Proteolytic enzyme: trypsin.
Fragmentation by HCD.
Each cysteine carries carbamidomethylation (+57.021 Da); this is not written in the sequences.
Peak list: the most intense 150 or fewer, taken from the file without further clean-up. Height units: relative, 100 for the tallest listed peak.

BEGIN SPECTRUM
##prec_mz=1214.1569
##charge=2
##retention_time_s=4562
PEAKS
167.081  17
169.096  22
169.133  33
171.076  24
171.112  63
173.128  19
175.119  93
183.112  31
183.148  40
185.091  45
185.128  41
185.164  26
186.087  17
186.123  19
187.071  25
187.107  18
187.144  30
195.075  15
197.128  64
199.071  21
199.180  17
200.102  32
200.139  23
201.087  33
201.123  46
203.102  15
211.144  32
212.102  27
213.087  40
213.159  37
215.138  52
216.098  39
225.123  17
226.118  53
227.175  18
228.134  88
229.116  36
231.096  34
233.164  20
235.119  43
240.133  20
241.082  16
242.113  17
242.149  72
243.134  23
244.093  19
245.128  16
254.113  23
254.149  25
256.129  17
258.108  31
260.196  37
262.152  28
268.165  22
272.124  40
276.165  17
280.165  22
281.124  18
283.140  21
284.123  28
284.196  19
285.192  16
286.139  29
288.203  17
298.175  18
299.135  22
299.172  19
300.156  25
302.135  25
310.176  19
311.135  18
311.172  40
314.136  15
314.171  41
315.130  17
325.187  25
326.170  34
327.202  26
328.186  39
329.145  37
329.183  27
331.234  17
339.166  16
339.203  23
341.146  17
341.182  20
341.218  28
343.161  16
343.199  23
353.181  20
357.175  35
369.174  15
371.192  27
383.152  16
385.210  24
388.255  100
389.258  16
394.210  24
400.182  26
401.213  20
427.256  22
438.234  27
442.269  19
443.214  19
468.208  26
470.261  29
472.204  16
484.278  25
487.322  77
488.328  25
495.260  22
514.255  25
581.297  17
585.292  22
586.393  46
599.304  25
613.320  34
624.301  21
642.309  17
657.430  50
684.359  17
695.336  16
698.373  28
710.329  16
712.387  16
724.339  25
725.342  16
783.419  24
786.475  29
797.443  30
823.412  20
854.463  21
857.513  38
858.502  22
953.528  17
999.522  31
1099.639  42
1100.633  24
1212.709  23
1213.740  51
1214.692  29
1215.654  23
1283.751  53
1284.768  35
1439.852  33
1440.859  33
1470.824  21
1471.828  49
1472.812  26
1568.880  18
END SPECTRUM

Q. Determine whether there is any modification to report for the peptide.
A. No.

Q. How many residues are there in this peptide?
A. 25 residues.

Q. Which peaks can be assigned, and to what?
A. 260.196 (y2 +LK), 331.234 (y3 +A), 388.255 (y4 +G), 487.322 (y5 +V), 586.393 (y6 +V), 657.430 (y7 +A), 786.475 (y8 +E), 857.513 (y9 +A), 1099.639 (y11 +EI), 1283.751 (y13 +AI), 1439.852 (y15 +GV), 1568.880 (y16 +E), 999.522 (y20^2+), 171.112 (b2 +LG), 242.149 (b3 +A), 329.183 (b4 +S), 311.172 (b4-18), 642.309 (b7-18), 216.098 (internal GAS), 228.134 (internal GVA), 254.113 (internal AEA-18), 272.124 (internal AEA), 284.123 (internal TEA-18), 284.196 (internal VAI), 286.139 (internal EGV), 300.156 (internal EAV), 302.135 (internal TEA), 311.135 (internal EAQ-18), 314.171 (internal AIE), 315.130 (internal QEG), 327.202 (internal AVVG), 329.145 (internal EAQ), 341.218 (internal GVAI), 357.175 (internal EGVA), 371.192 (internal AEAV), 385.210 (internal IAEA), 427.256 (internal AIEI), 443.214 (internal EIAE), 389.258 (y4 isotope), 488.328 (y5 isotope), 1100.633 (y11 isotope), 1440.859 (y15 isotope)

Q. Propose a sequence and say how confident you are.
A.
#1 LGASTTEAQEGVAIEIAEAVVGALK (firm)

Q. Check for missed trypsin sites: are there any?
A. Missed cleavages: none.

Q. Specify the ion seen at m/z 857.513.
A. Identity of m/z 857.513: y9 - the last 9 residues (AEAVVGALK), charge 1+.

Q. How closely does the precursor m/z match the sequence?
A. The mass error is +3.6 ppm, as the calculated m/z is 1214.1525.

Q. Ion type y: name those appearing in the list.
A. y2, y3, y4, y5, y6, y7, y8, y9, y11, y13, y15, y16 and y20.